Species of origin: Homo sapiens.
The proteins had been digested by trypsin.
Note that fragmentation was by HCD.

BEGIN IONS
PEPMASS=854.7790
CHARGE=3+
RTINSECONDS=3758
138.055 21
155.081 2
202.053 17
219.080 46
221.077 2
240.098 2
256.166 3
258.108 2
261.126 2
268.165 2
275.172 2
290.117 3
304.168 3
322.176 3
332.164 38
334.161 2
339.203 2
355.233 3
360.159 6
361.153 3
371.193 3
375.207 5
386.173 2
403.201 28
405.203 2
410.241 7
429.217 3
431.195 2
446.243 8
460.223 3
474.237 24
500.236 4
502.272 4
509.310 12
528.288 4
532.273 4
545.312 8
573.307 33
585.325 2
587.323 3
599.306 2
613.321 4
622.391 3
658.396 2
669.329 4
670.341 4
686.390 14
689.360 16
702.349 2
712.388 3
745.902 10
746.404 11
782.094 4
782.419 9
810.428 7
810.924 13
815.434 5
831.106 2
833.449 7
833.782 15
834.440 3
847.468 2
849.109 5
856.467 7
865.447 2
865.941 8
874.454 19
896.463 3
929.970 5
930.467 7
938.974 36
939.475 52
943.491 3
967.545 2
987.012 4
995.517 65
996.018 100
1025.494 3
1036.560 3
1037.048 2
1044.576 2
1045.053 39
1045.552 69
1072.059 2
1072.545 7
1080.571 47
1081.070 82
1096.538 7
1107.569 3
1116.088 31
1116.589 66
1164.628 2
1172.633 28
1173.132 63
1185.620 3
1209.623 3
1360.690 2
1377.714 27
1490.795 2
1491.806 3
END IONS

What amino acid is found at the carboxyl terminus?
K = lysine.

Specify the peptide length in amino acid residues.
A total of 23 residues.

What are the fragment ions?
y2 (275.172) | y4 (532.273) | y5 (669.329) | y6 (782.419) | y7 (896.463) | y8 (1025.494) | y9 (1096.538) | y10 (1209.623) | y12 (1377.714) | y12^2+ (689.360) | y13 (1490.795) | y13^2+ (745.902) | y14^2+ (810.428) | y15^2+ (874.454) | y16^2+ (938.974) | y17^2+ (995.517) | y18^2+ (1045.053) | y19^2+ (1080.571) | y20^2+ (1116.088) | y21^2+ (1172.633) | y21^3+ (782.094) | y22^3+ (831.106) | b2 (219.080) | b3 (332.164) | b4 (403.201) | b5 (474.237) | b6 (573.307) | b7 (686.390) | b8 (815.434) | b9 (943.491) | b10 (1072.545) | b11 (1185.620) | y12-NH3 (1360.690) | y15-H2O^2+ (865.447) | y15-NH3^2+ (865.941) | y16-H2O^2+ (929.970) | y16-NH3^2+ (930.467) | y17-NH3^2+ (987.012) | y19-NH3^2+ (1072.059) | y20-NH3^2+ (1107.569) | b2-CH4SO (155.081) | b3-CH4SO (268.165) | b4-CH4SO (339.203) | b5-CH4SO (410.241) | b6-CH4SO (509.310) | b7-CH4SO (622.391) | a3 (304.168) | a4 (375.207) | a5 (446.243) | a6 (545.312) | a7 (658.396) | precursor-CH4SO^3+ (833.449) | precursor-NH3^3+ (849.109) | int(EQ-H2O) (240.098) | int(LAA) (256.166) | int(EQ) (258.108) | int(M[Oxidation]L) (261.126) | int(LAAV) (355.233) | int(LEQ) (371.193) | int(LEQE) (500.236) | y13^2+ isotope (746.404) | y14^2+ isotope (810.924) | precursor-CH4SO^3+ isotope (833.782) | y16^2+ isotope (939.475) | y17^2+ isotope (996.018) | y18^2+ isotope (1045.552) | y19^2+ isotope (1081.070) | y20^2+ isotope (1116.589) | y21^2+ isotope (1173.132) | y13 isotope (1491.806)

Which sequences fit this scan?
AM[Oxidation]LAAVLEQELPALAENLHQEQK
Conf.: near certain